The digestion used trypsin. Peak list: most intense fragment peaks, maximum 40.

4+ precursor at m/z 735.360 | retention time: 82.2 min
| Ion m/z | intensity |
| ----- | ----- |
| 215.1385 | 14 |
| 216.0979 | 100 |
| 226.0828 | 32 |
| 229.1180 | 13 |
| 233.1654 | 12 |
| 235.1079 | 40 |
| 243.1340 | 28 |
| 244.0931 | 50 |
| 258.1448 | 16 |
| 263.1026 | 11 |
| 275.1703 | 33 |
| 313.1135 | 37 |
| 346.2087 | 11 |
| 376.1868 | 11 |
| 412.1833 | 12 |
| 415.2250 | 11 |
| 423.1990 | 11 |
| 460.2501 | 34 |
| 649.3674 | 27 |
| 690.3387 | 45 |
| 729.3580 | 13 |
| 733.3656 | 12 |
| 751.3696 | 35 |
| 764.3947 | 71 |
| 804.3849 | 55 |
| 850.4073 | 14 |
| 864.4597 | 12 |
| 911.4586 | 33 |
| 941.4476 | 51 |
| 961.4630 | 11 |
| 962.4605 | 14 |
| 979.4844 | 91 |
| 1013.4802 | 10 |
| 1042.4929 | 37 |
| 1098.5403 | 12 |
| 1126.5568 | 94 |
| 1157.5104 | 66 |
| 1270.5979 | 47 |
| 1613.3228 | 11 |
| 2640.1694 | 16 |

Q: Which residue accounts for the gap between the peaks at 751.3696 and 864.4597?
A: The gap comes to 113.0901. The residue that fits is leucine or isoleucine (L/I), residue mass 113.0841.

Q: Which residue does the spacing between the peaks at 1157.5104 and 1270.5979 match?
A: Spacing 113.0875 -> leucine or isoleucine (L/I), residue mass 113.0841.

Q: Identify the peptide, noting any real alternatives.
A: TNPTHSLLDFLNESVLDTHNTENAQK - secure, 99%

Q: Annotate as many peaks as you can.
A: b(2) = 216.0979 | int NE-H2O = 226.0828 | int LD = 229.1180 | int DF-CO = 235.1079 | int NE = 244.0931 | y(2)-NH3 = 258.1448 | int DF = 263.1026 | y(2) = 275.1703 | y(3) = 346.2087 | b(7) 2+ = 376.1868 | int PTHS = 423.1990 | y(4) = 460.2501 | int PTHSLL = 649.3674 | y(6) = 690.3387 | b(7)-H2O = 733.3656 | b(7) = 751.3696 | y(7) = 804.3849 | y(15) 2+ = 850.4073 | b(8) = 864.4597 | y(8) = 941.4476 | b(9)-H2O = 961.4630 | b(9)-NH3 = 962.4605 | b(9) = 979.4844 | y(9) = 1042.4929 | b(10) = 1126.5568 | y(10) = 1157.5104 | y(11) = 1270.5979